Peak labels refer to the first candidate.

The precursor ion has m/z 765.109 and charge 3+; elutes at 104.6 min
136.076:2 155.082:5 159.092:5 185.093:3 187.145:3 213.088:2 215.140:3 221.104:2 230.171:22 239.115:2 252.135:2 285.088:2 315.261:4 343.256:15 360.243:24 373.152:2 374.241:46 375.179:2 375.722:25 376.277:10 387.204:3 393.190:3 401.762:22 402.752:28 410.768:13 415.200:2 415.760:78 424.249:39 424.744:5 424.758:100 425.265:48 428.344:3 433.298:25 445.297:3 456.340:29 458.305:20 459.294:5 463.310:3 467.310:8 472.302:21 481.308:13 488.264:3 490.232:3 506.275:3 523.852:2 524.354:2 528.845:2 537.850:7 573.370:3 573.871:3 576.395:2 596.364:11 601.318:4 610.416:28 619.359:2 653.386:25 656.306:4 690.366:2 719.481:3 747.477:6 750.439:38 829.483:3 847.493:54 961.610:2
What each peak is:
  415.760 b6-H2O²⁺
  847.493 y6
  374.241 b5²⁺
  424.249 y6²⁺
  750.439 y5
  456.340 b2
  610.416 b4
  433.298 y2
  653.386 y4
  375.722 y5²⁺
  230.171 cleaved tag
  472.302 b7-H2O²⁺
  343.256 b1
  481.308 b7²⁺
  596.364 y3
  376.277 y1
  537.850 b8²⁺
  747.477 b5
  155.082 int(PG)
  159.092 immonium W
  601.318 y9-H2O²⁺
  315.261 a1
  215.140 int(TI)
  573.871 b9²⁺ M+1
  719.481 a5
  573.370 b9²⁺
  185.093 int(DP-CO)
  187.145 int(TI-CO)
  428.344 a2
  506.275 int(PGHTI)
  393.190 int(PGHT)
  961.610 b7
  528.845 b8-H2O²⁺
  221.104 int(HT-H2O)
  252.135 int(PPG)
  213.088 int(DP)
  619.359 int(PGHTII)
  239.115 int(HT)
  373.152 int(AWD)
  136.076 immonium Y
  415.200 int(PPGY)
ID: (tmt)-LLPGHTIIAWDPPGYGK(tmt) (99%)
PTMs: a TMT 6/10/11-plex tag on the N-terminus and a TMT 6/10/11-plex tag on K17; Monoisotopic mass: 2292.3036 Da; Share of listed intensity explained: 65%; Bond coverage: 13 of 16

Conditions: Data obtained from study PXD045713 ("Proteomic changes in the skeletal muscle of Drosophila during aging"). The sample under study is from Drosophila melanogaster. The study asks how the skeletal muscle proteome of Drosophila changes with age, as part of work on the ubiquitin-conjugating enzyme UBE2D/eff in proteostasis. Thoraces from young (1-week) and old (8-week) male w1118 flies (5 biological replicates each) were TMT-labelled, pooled and fractionated, so every run holds all samples. Conditions of this sample: run type: fraction series; strain: w1118; material: thorax (skeletal muscle), male; mixed conditions: age 1 week and 8 weeks; fraction: 14. The protein sample was treated with trypsin for digestion. Peptides were fragmented with HCD and the spectra were recorded on Orbitrap Fusion.